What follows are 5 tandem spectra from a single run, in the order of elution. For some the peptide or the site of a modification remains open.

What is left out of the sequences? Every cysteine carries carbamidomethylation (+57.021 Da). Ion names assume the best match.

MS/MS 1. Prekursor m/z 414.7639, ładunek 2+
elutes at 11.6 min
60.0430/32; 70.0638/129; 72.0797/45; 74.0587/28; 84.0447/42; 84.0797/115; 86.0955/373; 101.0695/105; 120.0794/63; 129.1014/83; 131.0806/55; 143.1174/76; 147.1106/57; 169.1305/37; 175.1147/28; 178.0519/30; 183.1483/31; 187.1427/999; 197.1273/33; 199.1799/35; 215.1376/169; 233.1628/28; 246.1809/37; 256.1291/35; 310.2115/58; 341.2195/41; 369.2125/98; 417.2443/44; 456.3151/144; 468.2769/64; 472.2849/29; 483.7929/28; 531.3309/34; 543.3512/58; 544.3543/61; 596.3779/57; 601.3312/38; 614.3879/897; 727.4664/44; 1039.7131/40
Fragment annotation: 147.1106: y1 +K; 246.1809: y2 +V; 456.3151: y4 +PL; 543.3512: y5 +S; 614.3879: y6 +A; 727.4664: y7 +L; 215.1376: b2 +TL; 129.1014: y1-H2O; 596.3779: y6-H2O; 197.1273: b2-H2O; 74.0587: a1; 187.1427: a2; 256.1291: internal ASP; 310.2115: internal PLV; 369.2125: internal LASP; 60.0430: S immonium; 70.0638: P immonium; 72.0797: V immonium; 84.0797: K-NH3 immonium; 86.0955: L/I immonium
Proposed peptides:
- TLASPLVK (probable, 95%)

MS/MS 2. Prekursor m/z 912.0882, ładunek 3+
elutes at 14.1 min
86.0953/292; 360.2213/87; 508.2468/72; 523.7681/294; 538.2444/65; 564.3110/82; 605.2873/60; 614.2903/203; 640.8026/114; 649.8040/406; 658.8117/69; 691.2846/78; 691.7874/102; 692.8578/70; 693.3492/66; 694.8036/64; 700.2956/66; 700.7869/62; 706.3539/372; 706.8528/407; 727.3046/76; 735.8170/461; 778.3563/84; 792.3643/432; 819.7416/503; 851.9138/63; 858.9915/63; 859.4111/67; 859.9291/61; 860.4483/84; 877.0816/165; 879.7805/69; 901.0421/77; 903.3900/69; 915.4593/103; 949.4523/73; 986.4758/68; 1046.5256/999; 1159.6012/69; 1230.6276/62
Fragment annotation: -
Proposed peptides: unidentified

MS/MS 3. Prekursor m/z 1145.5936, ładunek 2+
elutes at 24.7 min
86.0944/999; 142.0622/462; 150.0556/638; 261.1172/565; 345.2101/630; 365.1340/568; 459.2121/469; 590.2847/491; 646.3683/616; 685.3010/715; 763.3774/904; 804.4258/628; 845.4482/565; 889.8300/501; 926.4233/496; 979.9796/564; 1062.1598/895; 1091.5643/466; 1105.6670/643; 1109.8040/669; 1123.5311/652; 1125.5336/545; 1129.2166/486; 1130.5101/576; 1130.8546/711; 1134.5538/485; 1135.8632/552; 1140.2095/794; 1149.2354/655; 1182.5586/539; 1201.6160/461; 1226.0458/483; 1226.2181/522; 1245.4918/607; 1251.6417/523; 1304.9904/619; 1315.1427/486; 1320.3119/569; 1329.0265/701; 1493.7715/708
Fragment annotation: 345.2101: y3 +PTK; 646.3683: y6 +STL; 1251.6417: y11; 86.0944: L/I immonium
Proposed peptides:
- EQLENALGAISLEFESTLPTK (uncertain, 60%)

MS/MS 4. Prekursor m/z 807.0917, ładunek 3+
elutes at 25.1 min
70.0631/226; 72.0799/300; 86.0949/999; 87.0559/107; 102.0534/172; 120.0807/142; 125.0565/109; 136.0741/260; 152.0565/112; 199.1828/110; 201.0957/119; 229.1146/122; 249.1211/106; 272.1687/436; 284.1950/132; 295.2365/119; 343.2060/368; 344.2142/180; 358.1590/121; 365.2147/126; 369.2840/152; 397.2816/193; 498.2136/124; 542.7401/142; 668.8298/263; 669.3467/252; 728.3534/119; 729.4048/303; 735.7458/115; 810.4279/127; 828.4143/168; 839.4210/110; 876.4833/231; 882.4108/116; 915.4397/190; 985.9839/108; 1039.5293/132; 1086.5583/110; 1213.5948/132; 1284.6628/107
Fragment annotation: 272.1687: y2 +PR; 343.2060: y3 +A; 828.4143: y7; 915.4397: y8 +S; 1213.5948: y11 +QGL; 1284.6628: y12 +A; 284.1950: b3 +ILG; 397.2816: b4 +L; 199.1828: a2; 369.2840: a4; 70.0631: P immonium; 86.0949: L/I immonium; 102.0534: E immonium; 136.0741: Y immonium
Proposed peptides:
- ILGLIADYYIAQGLSEDQLAPR (probable, 90%)

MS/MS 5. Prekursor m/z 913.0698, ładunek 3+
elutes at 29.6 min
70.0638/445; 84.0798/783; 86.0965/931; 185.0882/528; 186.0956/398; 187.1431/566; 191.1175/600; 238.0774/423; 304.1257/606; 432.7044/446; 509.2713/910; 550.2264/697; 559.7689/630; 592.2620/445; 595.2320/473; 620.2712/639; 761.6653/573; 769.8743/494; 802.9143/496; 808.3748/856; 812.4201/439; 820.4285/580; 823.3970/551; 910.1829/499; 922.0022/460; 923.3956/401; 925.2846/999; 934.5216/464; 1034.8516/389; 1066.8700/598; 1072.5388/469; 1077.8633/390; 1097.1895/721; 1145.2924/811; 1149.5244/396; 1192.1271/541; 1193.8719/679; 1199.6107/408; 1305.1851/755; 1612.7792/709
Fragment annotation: -
Proposed peptides: not identified

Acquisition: The biological source of the sample is Sus scrofa domesticus. Sows were inseminated with one of three cumulative boar ejaculate fractions (F1 sperm-rich fraction; F2 F1 plus intermediate fraction; F3 F2 plus post-sperm-rich fraction) or left non-inseminated as controls, with five sows per group. Six days later, extracellular vesicles were isolated from oviductal and uterine flushings and their protein cargo was profiled. These runs appear to be oviductal samples, with the four groups coded A–D. Oviductal flushing EVs isolated by serial ultracentrifugation; in-solution trypsin digestion with ProteaseMax, DTT/IAA; AdvanceBio Peptide Mapping C18 column, 0–40% acetonitrile gradient; Agilent 6550 Q-TOF, positive ESI, auto MS/MS. Experimental condition: strain: Large White x Landrace crossbred sows; time: day 6 after onset of estrus or insemination; method: Agilent 6550 Q-TOF, reversed-phase C18, positive ESI, auto MS/MS. Cleaved with trypsin. Dissociation method: CID.